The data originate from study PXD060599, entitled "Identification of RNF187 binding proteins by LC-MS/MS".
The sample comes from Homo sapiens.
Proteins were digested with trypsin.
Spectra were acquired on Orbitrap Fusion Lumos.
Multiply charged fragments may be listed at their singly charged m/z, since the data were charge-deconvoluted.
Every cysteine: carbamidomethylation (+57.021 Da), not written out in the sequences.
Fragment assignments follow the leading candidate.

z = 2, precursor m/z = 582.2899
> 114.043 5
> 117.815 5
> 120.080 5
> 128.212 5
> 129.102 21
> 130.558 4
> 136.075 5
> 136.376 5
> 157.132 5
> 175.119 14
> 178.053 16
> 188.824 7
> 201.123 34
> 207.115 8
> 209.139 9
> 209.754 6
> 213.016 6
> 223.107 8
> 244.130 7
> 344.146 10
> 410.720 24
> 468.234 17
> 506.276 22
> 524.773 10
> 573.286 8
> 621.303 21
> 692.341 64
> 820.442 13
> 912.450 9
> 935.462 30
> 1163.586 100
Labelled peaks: 175.12 is y1 +R, 506.28 is y4 +SMI, 621.30 is y5 +D, 692.34 is y6 +A, 820.44 is y7 +K, 410.72 is y7^2, 935.46 is y8 +D, 468.23 is y8^2, 524.77 is y9^2 +L, 344.15 is b3 +DLD, 201.12 is a2, 573.29 is precursor-18^2, 244.13 is internal DK
Possible peptides:
1. DLDKADSMIR [0.99]
Chemical formula: C47H82N14O18S; Calculated monoisotopic mass: 1162.5652 Da; Precursor error: +0.0 ppm; Intensity explained: 54%; Protein: Plectin (PLEC, Q15149); Position in protein: 578-587; Precursor neutral mass: 1162.565 Da